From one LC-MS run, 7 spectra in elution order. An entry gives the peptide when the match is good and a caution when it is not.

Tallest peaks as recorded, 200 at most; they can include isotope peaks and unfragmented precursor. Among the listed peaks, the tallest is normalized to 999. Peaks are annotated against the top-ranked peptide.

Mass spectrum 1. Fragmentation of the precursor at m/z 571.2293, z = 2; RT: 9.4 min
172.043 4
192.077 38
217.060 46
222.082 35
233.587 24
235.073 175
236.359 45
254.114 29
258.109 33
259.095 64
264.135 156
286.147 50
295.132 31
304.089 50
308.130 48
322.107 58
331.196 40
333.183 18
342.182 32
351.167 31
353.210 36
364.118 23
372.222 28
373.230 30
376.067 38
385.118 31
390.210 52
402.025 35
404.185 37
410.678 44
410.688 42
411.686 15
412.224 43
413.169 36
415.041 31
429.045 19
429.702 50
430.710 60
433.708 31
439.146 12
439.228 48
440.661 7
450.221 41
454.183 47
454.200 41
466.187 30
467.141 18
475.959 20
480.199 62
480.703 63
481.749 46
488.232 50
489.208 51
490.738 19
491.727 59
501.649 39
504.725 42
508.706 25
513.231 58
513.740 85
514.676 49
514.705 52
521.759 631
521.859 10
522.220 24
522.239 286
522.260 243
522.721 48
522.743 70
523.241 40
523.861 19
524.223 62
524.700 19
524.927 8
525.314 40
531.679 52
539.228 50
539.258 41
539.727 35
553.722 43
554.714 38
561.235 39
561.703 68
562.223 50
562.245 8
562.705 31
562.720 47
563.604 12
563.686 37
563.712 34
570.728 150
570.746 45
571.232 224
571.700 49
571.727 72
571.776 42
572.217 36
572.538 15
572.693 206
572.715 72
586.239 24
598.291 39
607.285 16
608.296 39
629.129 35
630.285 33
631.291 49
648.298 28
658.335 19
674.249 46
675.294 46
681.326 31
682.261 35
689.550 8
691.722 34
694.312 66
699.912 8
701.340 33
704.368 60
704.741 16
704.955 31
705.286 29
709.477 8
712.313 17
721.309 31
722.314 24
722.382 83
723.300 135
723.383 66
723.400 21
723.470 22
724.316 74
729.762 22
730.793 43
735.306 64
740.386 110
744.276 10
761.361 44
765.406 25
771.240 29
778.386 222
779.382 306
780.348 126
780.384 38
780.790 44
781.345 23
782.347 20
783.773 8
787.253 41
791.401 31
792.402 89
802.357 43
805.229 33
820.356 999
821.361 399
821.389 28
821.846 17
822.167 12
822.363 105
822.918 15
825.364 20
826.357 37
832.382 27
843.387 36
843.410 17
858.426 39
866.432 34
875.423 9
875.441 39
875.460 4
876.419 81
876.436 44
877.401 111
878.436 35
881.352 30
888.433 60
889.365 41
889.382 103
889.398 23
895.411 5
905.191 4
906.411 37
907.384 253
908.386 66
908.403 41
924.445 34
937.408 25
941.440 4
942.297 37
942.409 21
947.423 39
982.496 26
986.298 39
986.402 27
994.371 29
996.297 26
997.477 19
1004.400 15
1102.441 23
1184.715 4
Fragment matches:
820.356	y7
821.361	y7 13C
522.239	prec-98^2
907.384	y8
571.232	prec^2
235.073	b2
723.300	y6
889.382	y8-18
722.382	y7-98
522.743	prec-98^2 13C
723.383	y7-98 13C
908.386	y8 13C
322.107	b3
489.208	y9-17^2
539.228	y4
562.223	prec-18^2
562.720	prec-18^2 13C
217.060	b2-18
674.249	int PPSS[Phospho]PQ
802.357	y7-18
410.688	y7^2
454.200	y8^2
523.241	prec-98^2 13C2
258.109	b3-64
705.286	y6-18
372.222	y3
Possible peptides: {"M[Oxidation]SSPPSS[Phospho]PQK": "85%", "M[Oxidation]SSPPS[Phospho]SPQK": "5%"}
These differ only in where the modification sits.
Mods: oxidation on M1 and phosphorylation on S7
Precursor error: -7.2 ppm

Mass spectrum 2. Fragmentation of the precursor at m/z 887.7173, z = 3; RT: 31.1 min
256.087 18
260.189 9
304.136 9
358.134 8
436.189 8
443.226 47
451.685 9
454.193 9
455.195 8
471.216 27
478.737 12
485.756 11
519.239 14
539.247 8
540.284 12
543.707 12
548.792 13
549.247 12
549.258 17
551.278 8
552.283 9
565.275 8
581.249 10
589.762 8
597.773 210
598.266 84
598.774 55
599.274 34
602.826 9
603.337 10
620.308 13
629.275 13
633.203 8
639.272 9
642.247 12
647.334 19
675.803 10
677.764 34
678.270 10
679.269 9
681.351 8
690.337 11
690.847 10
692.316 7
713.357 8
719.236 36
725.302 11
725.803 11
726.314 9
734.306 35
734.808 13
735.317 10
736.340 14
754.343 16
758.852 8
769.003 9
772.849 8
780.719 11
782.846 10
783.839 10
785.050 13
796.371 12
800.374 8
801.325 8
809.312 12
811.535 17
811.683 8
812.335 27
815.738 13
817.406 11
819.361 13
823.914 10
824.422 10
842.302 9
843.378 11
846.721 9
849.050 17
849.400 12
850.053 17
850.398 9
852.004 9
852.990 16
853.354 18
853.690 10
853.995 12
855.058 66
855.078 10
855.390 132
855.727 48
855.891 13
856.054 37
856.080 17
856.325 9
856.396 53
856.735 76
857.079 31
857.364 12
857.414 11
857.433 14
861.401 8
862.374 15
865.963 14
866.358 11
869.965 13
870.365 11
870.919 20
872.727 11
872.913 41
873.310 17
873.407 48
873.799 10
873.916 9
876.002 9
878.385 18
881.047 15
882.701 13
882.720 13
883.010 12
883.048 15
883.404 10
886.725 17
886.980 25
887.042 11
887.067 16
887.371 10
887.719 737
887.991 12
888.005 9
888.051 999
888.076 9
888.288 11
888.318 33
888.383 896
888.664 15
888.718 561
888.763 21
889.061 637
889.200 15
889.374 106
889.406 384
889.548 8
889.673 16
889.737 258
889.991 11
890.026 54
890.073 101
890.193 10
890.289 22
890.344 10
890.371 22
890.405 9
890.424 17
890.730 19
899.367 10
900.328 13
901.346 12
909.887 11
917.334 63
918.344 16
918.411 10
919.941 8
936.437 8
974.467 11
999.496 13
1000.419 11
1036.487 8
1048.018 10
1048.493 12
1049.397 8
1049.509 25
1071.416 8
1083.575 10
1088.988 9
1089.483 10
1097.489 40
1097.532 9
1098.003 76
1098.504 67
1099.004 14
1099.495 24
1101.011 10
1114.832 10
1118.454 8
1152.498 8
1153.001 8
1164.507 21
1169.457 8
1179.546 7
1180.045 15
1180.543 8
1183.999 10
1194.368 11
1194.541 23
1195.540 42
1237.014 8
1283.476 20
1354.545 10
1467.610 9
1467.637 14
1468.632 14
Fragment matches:
888.051	prec^3 13C
887.719	prec^3
597.773	y10^2
855.390	prec-98^3 13C
855.058	prec-98^3
917.334	b8
855.727	prec-98^3 13C2
873.407	y16^2 13C
872.913	y16^2
1097.489	y9
856.054	prec-98^3 13C3
719.236	b6
734.306	b14^2
677.764	b13^2
1194.541	y10
1283.476	b12
647.334	y5
918.344	b8 13C
1468.632	b14 13C
1467.637	b14
819.361	b8-98
734.808	b14^2 13C
548.792	y10-98^2
999.496	y9-98
549.247	y9^2
642.247	b12^2
725.803	b14-18^2 13C
725.302	b14-18^2
1000.419	y8
824.422	y16-98^2 13C
678.270	b13^2 13C
782.846	b15^2
823.914	y16-98^2
1354.545	b13
873.916	y16^2 13C2
304.136	b3-98
551.278	int PPGDAL
1036.487	y19^2
Possible peptides: {"HS[Phospho]PTSEPTPPGDALPPVSS[Phospho]PHTHR": "60%", "HS[Phospho]PTSEPTPPGDALPPVS[Phospho]SPHTHR": "10%", "HSPTS[Phospho]EPTPPGDALPPVSS[Phospho]PHTHR": "10%", "HSPT[Phospho]SEPTPPGDALPPVSS[Phospho]PHTHR": "5%", "something else": "15%"}
These differ only in where the modification sits.

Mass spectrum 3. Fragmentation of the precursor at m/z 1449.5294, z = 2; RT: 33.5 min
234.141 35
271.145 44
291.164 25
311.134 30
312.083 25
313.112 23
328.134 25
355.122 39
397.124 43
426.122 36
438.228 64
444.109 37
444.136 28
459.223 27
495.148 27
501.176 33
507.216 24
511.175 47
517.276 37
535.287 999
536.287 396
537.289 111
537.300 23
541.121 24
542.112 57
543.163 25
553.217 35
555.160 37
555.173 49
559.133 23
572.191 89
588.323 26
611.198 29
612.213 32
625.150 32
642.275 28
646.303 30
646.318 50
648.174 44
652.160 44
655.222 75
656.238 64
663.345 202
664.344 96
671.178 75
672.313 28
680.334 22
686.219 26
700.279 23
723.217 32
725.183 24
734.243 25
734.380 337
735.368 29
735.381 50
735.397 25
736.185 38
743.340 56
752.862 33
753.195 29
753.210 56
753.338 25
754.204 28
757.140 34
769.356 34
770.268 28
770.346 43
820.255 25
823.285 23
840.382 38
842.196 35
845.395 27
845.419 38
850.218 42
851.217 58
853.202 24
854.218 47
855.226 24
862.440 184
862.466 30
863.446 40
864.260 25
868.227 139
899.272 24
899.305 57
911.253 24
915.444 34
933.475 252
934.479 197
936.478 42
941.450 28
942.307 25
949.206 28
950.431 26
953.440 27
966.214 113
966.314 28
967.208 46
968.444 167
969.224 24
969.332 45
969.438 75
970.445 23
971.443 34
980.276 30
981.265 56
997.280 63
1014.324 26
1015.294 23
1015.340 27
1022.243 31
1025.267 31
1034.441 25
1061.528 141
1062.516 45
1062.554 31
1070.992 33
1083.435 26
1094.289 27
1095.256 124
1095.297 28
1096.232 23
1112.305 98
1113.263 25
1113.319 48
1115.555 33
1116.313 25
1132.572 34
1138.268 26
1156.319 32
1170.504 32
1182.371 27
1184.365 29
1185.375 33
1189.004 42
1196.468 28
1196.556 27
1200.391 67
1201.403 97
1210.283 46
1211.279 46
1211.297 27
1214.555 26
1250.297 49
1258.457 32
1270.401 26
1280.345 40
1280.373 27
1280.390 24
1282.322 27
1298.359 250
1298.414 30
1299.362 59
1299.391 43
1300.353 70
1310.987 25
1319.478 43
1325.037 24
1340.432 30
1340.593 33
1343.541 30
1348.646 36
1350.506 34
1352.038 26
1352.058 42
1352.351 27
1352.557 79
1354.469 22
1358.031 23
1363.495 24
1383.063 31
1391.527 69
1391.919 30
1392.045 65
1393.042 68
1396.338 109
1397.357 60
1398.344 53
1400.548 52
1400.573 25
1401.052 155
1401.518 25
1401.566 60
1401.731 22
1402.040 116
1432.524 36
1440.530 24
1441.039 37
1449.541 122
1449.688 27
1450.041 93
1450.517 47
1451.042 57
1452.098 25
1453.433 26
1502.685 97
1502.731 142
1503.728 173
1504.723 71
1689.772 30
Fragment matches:
535.287	y5
536.287	y5 13C
734.380	y7
933.475	y9
1298.359	b12-98
663.345	y6
934.479	y9 13C
862.440	y8
1503.728	y15 13C
1401.052	prec-98^2 13C
1502.731	y15
1061.528	y10
868.227	b8-98
1095.256	b9
1449.541	prec^2
966.214	b8
537.289	y5 13C2
1396.338	b12
1112.305	b10-98
664.344	y6 13C
1450.041	prec^2 13C
572.191	b6-98
1504.723	y15 13C2
438.228	y4
997.280	b9-98
1299.362	b12-98 13C
542.112	b5
743.340	y15-17^2
753.210	b7-98
1400.548	prec-98^2
646.318	y6-17
735.381	y7 13C
1211.279	b10 13C
1210.283	b10
652.160	b6-18
863.446	y8 13C
845.419	y8-17
517.276	y5-18
1441.039	prec-18^2 13C
1348.646	y13
234.141	y2
1132.572	y11
1115.555	y11-17
444.136	b5-98
1211.297	b10 13C
291.164	y3
1440.530	prec-18^2
541.121	int T[Phospho]DED
Possible peptides: {"S[Phospho]GDSDQT[Phospho]DEDGEPGSEAQAQAQPFGSK": "55%", "SGDS[Phospho]DQT[Phospho]DEDGEPGSEAQAQAQPFGSK": "35%"}
These differ only in where the modification sits.

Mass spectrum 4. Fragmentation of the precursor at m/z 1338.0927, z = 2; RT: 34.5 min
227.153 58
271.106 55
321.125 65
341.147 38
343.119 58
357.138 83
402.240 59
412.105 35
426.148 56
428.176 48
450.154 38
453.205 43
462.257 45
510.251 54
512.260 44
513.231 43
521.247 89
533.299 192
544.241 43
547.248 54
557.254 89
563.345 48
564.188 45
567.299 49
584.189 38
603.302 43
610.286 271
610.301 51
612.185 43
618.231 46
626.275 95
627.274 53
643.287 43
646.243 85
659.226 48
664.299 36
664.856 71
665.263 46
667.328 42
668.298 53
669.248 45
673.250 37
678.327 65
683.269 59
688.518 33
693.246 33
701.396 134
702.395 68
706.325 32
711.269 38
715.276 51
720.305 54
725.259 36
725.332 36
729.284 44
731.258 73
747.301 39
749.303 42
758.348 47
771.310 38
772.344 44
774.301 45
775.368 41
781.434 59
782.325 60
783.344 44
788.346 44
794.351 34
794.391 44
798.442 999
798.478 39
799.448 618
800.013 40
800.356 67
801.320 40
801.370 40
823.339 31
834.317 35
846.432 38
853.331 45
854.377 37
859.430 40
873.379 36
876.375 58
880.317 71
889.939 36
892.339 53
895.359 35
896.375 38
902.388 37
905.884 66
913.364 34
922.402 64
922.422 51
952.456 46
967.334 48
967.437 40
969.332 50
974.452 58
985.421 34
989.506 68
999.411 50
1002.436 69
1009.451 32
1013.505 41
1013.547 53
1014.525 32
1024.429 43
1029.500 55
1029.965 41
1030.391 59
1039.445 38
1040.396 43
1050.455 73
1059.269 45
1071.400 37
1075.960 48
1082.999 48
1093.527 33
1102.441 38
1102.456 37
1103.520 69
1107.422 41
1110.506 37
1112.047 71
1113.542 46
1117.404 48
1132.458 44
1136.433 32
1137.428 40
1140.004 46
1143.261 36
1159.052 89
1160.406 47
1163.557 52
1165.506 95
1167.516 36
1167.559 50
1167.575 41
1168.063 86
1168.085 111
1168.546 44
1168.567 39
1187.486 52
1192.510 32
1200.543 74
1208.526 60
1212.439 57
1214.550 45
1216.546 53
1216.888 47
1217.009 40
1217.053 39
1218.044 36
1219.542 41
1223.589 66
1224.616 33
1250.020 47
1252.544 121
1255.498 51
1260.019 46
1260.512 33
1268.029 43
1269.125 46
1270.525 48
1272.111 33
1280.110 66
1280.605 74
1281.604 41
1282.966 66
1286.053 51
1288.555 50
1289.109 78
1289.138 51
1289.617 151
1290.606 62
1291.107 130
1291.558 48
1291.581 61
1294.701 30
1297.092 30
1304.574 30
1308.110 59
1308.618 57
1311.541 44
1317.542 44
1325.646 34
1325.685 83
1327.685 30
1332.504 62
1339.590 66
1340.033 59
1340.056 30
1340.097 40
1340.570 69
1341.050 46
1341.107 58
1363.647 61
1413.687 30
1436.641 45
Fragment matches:
798.442	y8
799.448	y8 13C
533.299	y5
1289.617	prec-98^2 13C
701.396	y7
1252.544	b13-98
1165.506	b12-98
557.254	int PDGSSL
1168.063	y24-98^2 13C
357.138	int PDGS
1325.685	y13
1289.109	prec-98^2
702.395	y7 13C
989.506	y20-98^2
800.356	b8
1332.504	b13-18
782.325	b8-18
781.434	y8-17
1029.500	y20-18^2
1013.547	y10
1216.546	y24^2
1167.559	y24-98^2
967.334	b9
1117.404	b11-18
462.257	y4
669.248	b7-18
1436.641	b15-98
772.344	a8
1029.965	y20-17^2
1168.567	y24-98^2 13C2
1217.053	y24^2 13C
341.147	b3
846.432	y17-17^2
1110.506	y22^2
Possible peptides: {"DQPDGSSLS[Phospho]PAQSPSQSQPPAASSLR": "35%", "DQPDGSS[Phospho]LSPAQSPSQSQPPAASSLR": "30%", "DQPDGS[Phospho]SLSPAQSPSQSQPPAASSLR": "10%", "DQPDGSSLSPAQS[Phospho]PSQSQPPAASSLR": "10%"}
These differ only in where the modification sits.

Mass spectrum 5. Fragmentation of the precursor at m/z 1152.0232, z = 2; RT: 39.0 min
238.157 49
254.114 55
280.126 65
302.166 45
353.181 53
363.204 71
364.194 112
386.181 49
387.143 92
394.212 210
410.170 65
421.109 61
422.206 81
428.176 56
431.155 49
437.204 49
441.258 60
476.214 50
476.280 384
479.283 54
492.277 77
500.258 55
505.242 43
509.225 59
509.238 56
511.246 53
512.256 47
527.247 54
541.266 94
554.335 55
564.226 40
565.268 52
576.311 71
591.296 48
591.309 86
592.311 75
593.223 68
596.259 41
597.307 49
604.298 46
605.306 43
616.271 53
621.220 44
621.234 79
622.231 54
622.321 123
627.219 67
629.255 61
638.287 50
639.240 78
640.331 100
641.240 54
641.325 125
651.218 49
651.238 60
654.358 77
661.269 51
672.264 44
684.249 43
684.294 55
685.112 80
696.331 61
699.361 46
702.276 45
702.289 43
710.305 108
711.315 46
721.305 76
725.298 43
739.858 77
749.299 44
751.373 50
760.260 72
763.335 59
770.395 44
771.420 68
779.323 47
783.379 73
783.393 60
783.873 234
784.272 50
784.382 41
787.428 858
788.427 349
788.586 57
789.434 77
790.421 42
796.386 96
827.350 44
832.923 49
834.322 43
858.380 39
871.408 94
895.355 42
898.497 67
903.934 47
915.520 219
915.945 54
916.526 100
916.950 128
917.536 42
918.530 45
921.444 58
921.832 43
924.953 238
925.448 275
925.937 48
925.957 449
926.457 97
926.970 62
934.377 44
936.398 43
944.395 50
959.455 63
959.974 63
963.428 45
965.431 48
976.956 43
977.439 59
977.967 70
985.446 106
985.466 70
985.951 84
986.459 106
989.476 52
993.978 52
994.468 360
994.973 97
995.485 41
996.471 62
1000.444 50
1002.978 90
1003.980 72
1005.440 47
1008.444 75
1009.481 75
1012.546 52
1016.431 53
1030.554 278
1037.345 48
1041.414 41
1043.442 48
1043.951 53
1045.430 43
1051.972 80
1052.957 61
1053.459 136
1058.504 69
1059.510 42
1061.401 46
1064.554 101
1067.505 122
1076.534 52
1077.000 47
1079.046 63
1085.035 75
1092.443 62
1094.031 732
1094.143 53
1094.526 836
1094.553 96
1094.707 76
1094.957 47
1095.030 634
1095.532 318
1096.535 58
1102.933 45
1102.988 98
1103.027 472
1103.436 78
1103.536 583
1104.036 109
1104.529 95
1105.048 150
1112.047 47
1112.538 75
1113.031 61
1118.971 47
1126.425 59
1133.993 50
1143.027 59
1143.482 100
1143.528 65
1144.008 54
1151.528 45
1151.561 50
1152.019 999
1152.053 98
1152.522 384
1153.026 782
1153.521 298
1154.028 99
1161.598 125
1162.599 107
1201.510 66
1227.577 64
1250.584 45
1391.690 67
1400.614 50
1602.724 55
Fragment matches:
787.428	y7
1103.536	prec-98^2 13C
1103.027	prec-98^2
925.957	y17^2 13C2
476.280	y4
788.427	y7 13C
1030.554	y9
925.448	y17^2 13C
924.953	y17^2
915.520	y8
1161.598	y10
1104.036	prec-98^2 13C2
1162.599	y10 13C
640.331	b7-98
916.526	y8 13C
926.457	y17^2 13C3
1104.529	prec-98^2 13C3
541.266	b6-98
1002.978	y19-98^2
591.309	y5
1051.972	y19^2
621.234	b6-18
639.240	b6
739.858	y13^2
789.434	y7 13C2
1008.444	y18^2
783.379	y14^2
363.204	y3
898.497	y8-17
1391.690	y12
1143.528	prec-18^2 13C
959.455	y18-98^2
1143.027	prec-18^2
915.945	y17-18^2
1043.951	y19-17^2 13C
1012.546	y9-18
476.214	int TMDK
832.923	y15^2
1043.442	y19-17^2
1005.440	b19-18^2
770.395	y7-17
917.536	y8 13C2
1041.414	b10
Possible peptides: {"SISS[Phospho]PSVSSETMDKPVDLSTR": "80%", "SISSPS[Phospho]VSSETMDKPVDLSTR": "10%", "SIS[Phospho]SPSVSSETMDKPVDLSTR": "5%"}
These differ only in where the modification sits.

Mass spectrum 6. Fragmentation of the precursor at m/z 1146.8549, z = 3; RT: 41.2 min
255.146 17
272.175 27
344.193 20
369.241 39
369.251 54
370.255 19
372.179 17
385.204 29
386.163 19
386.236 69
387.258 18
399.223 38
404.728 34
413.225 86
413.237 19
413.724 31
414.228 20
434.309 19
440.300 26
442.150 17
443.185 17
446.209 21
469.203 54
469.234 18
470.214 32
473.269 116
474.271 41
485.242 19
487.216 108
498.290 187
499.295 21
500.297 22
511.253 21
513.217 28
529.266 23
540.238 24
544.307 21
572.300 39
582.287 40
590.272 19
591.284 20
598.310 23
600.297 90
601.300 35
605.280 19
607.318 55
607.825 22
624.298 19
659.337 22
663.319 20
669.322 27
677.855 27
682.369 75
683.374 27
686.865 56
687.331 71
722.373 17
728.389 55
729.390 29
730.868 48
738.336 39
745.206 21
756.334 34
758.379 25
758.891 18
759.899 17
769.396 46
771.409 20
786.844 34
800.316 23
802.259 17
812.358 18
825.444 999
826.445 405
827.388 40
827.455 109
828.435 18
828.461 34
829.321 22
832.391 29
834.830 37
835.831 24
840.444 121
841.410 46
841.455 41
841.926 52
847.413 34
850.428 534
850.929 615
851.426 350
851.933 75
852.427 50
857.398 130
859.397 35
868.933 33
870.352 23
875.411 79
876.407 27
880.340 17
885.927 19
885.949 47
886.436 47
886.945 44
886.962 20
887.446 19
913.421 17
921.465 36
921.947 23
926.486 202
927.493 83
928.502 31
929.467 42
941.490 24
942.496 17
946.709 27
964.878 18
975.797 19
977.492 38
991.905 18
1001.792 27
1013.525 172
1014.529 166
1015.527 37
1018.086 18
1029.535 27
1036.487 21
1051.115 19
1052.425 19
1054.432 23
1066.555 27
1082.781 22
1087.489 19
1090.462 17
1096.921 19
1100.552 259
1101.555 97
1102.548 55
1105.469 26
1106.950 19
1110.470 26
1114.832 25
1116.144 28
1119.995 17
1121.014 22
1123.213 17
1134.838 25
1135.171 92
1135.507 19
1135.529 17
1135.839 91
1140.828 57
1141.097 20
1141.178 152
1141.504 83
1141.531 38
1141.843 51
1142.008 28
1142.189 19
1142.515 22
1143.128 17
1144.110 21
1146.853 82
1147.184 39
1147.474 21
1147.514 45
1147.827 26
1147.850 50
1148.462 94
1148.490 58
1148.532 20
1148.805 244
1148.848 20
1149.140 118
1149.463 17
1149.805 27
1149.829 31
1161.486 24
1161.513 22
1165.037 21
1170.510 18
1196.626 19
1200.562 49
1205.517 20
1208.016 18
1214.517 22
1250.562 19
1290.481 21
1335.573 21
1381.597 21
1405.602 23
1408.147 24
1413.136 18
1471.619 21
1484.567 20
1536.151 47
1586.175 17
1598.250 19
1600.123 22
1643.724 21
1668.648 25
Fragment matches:
825.444	y9
850.929	y19^2 13C
850.428	y19^2
826.445	y9 13C
851.426	y19^2 13C2
1100.552	y12
926.486	y10
498.290	b5
1013.525	y11
1014.529	y11 13C
1141.178	prec-17^3
840.444	b9
473.269	y5
827.455	y9 13C2
487.216	int PSGSGT
1101.555	y12 13C
413.225	y9^2
927.493	y10 13C
1141.504	prec-17^3 13C
1146.853	prec^3
682.369	b7
851.933	y19^2 13C3
386.236	y4
1140.828	prec-18^3
728.389	y8
607.318	y13^2
369.251	b4
841.926	y19-17^2
1141.843	prec-17^3 13C2
1147.850	prec^3 13C3
1200.562	b13
885.949	y20^2
841.410	y19-18^2
769.396	b8
1147.514	prec^3 13C2
841.455	b9 13C
474.271	y5 13C
1147.184	prec^3 13C
399.223	int GIVE
1015.527	y11 13C2
921.465	y21^2
828.461	y9 13C3
928.502	y10 13C2
413.724	y9^2 13C
729.390	y8 13C
677.855	y15-17^2
683.374	b7 13C
758.379	y17^2
1668.648	b17
941.490	b10
598.310	y13-18^2
499.295	b5 13C
544.307	y6
1036.487	y23^2
1335.573	y29^2
414.228	y9^2 13C2
386.163	int PSGSG
1196.626	y13-17
370.255	b4 13C
942.496	b10 13C
1119.995	y24^2
Possible peptides: {"VGIVEPSSATSGDS[Phospho]DDAAPSGSGTLSSTPPSASPAAK": "75%", "VGIVEPSSATS[Phospho]GDSDDAAPSGSGTLSSTPPSASPAAK": "25%"}
These differ only in where the modification sits.

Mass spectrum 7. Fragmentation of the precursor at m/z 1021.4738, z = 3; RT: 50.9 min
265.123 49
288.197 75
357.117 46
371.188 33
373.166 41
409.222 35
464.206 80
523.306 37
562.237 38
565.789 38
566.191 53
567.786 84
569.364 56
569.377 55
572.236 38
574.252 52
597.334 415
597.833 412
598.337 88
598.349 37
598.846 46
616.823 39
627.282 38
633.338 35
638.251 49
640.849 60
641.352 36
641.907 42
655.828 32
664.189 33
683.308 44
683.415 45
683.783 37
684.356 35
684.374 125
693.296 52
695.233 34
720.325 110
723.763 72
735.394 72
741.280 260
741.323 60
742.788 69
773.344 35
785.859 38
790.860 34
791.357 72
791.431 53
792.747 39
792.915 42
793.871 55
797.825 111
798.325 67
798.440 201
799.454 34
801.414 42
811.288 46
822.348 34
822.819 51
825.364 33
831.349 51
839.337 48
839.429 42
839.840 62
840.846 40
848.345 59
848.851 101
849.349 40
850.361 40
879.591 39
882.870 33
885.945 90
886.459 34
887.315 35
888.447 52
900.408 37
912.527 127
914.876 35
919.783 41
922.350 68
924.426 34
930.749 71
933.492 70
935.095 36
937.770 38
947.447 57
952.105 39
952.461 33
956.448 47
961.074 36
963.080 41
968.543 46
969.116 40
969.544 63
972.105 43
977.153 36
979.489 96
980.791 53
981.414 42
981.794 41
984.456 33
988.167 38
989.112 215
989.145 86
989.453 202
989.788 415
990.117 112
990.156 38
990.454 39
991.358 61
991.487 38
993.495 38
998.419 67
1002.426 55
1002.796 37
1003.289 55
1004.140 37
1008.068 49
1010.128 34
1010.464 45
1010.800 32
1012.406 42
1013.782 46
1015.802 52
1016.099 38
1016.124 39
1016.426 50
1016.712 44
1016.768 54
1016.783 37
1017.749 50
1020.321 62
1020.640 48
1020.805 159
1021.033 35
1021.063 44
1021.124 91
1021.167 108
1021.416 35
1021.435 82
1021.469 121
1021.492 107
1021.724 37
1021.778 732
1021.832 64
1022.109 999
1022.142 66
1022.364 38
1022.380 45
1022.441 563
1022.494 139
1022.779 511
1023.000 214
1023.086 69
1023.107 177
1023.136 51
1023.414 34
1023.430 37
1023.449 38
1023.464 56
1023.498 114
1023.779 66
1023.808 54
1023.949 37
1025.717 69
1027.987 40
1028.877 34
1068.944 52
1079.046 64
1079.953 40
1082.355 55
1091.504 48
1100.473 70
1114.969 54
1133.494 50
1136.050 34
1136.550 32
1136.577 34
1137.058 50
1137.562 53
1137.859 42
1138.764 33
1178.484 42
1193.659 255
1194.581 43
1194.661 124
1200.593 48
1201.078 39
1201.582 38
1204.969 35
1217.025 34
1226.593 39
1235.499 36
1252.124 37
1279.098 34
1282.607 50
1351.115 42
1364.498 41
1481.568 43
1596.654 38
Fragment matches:
597.334	y11^2
597.833	y11^2 13C
741.280	b14^2
1193.659	y11
798.440	y7
684.374	y13^2
1194.661	y11 13C
1021.469	prec^3
797.825	b15^2
720.325	b7
848.851	b16^2 13C
598.337	y11^2 13C2
464.206	b5
288.197	y2
1100.473	b11-98
798.325	b15^2 13C
839.840	b16-17^2
640.849	y12^2
848.345	b16^2
569.377	y5
791.431	y15^2
574.252	b6-18
1015.802	prec-17^3
839.337	b16-18^2
968.543	y9
683.415	y6
1481.568	b14
849.349	b16^2 13C2
952.105	y27^3
641.352	y12^2 13C
882.870	b17-18^2
984.456	y28^3
Possible peptides: {"[Gln->pyro-Glu]-QPPGTQQSHSS[Phospho]PGEITSSPQGLDNPALLR": "45%", "[Gln->pyro-Glu]-QPPGTQQSHS[Phospho]SPGEITSSPQGLDNPALLR": "25%", "[Gln->pyro-Glu]-QPPGTQQS[Phospho]HSSPGEITSSPQGLDNPALLR": "15%"}
These differ only in where the modification sits.

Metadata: The sample under study is from Homo sapiens. enzyme=trypsin. MS/MS acquired on autoflex.